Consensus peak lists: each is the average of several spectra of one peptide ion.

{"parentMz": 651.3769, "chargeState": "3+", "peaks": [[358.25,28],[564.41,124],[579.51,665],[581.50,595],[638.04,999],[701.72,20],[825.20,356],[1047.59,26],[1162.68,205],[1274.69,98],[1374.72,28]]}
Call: [iTRAQ8plex]-EAADLIEDLVQK[iTRAQ8plex] (60%) / something unlisted (40%)
Fragment ions: {"y2": 579.51, "b8 2+": 581.50, "b9": 1274.69, "b9 2+": 638.04}

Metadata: The biological source of the sample is Arabidopsis thaliana. The method of fragmentation was CID. Fragments were measured at unit resolution, so match them within 0.5 m/z.